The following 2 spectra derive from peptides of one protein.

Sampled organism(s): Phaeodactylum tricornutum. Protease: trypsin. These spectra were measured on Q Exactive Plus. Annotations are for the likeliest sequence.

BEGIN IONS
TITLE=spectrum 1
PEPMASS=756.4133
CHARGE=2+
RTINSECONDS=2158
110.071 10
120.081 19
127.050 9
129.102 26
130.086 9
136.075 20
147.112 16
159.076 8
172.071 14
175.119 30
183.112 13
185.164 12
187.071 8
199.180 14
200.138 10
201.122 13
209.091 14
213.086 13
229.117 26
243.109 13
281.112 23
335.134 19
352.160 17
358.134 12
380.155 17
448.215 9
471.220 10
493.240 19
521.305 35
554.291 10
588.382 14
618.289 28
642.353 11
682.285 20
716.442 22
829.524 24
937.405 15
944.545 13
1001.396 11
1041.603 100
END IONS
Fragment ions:
y1: 175.12
y5: 588.38
y6: 716.44
y7: 829.52
y8: 944.55
y9: 1041.60
y9++: 521.31
y12++: 642.35
b2: 229.12
b5: 471.22
a2: 201.12
internal DA-CO: 159.08
internal GN: 172.07
internal DA: 187.07
internal PD: 213.09
internal AGN: 243.11
internal DAGN: 358.13
Interpretation: LDAGNPDIQALTKR
P(correct): 99%

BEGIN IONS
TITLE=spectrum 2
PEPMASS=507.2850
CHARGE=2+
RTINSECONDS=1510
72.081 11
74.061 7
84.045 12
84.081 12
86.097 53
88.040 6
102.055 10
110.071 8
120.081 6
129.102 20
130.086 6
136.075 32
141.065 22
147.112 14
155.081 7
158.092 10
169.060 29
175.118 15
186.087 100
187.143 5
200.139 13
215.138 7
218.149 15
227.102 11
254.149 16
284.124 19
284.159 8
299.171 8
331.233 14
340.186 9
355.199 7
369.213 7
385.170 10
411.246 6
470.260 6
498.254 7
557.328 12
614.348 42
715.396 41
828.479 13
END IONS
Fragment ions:
y1: 147.11
y2: 218.15
y3: 331.23
y5: 557.33
y6: 614.35
y7: 715.40
y8: 828.48
b2: 186.09
b3: 299.17
y1-H2O: 129.10
y1-NH3: 130.09
y2-H2O: 200.14
b2-NH3: 169.06
a2: 158.09
internal GP: 155.08
internal LT-CO: 187.14
internal LT: 215.14
internal PE: 227.10
internal GPE: 284.12
internal PEI: 340.19
internal LTGP: 369.21
internal TGPE: 385.17
Imm-T: 74.06
Imm-E-H2O: 84.05
Imm-K-NH3: 84.08
Imm-L/I: 86.10
Imm-E: 102.06
Interpretation: ANLTGPEIAK
P(correct): 99%

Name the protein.
Uncharacterized protein (PTTT1_LOCUS17549, A0A8J9X3T6).

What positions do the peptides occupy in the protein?
LDAGNPDIQALTKR (155-168), ANLTGPEIAK (182-191).

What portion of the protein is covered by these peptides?
They cover 8% of the protein, 24 of its 304 residues.